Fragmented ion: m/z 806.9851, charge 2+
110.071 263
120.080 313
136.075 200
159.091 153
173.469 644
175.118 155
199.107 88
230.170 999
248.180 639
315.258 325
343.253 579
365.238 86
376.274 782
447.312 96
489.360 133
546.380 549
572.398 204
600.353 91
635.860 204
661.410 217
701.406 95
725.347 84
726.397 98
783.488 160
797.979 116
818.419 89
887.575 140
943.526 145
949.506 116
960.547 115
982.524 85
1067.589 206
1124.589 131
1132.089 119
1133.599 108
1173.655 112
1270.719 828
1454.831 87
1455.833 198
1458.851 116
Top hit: [+229.1629]-LPGNDLLDGLK[+229.1629] (firm)
Molecular formula: C67[13C]8H127N15[15N]2O21; Calculated mass: 1611.9602 Da; Backbone bonds with an ion: 7 of 10; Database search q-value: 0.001; Protein's organism: Chaetomium thermophilum; Observed mass: 1611.956 Da; Residues whose order the peaks leave open: G3-D5
Fragment assignments: cleaved tag (230.17); a1 (315.26); b1 (343.25); y1 (376.27); y2 (489.36); y3 (546.38); y10^2 (635.86); y4 (661.41); b5 (726.40); parent-H2O^2 (797.98); y6 (887.58); b8 (1067.59); y9 (1173.66); y10 (1270.72)

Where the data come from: Source organism: Thermochaetoides thermophila. Recorded for this sample: strain: CGMCC 3.17990; material: mycelium; medium: CCM medium; time: 3 days growth; temperature: 30, 50 and 55 °C mixed in one TMT set; fraction: 9. Peptides were produced with trypsin as the protease. Note that the data were acquired on Q Exactive Plus with HCD fragmentation.